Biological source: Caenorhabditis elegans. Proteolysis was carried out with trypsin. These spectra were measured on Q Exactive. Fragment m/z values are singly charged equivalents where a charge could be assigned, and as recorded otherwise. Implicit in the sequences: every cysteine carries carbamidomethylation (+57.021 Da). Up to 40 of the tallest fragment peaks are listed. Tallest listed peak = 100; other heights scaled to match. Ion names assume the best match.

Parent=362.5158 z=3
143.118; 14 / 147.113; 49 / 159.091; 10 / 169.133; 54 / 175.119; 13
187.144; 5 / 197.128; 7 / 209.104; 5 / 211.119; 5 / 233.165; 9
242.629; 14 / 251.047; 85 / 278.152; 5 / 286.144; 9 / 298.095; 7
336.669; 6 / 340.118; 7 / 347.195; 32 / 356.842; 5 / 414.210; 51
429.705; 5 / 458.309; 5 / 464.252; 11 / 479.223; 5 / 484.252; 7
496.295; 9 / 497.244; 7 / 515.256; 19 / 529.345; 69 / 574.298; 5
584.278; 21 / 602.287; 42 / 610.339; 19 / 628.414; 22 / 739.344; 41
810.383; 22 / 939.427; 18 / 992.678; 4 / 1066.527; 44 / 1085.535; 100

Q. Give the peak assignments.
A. 1085.535 -> p, 414.210 -> b4, 147.113 -> y1, 602.287 -> b6, 739.344 -> b7, 347.195 -> y3, 810.383 -> b8, 584.278 -> b6-H2O, 515.256 -> b5, 939.427 -> b9, 242.629 -> y4++, 286.144 -> y5++, 484.252 -> y4, 497.244 -> b5-H2O, 336.669 -> y6++, 429.705 -> y8++, 209.104 -> HA internal, 211.119 -> b2-NH3, 574.298 -> a6, 356.842 -> p-NH3+++

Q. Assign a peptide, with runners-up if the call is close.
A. ARADTSHAEK (confidence 99%)

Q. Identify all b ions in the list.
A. b4, b5, b6, b7, b8 and b9.

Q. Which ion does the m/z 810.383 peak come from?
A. The ion b8 gives the peak at m/z 810.383; it corresponds to the first 8 residues (ARADTSHA), charge 1+.

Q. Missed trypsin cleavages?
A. Missed after R2; count 1.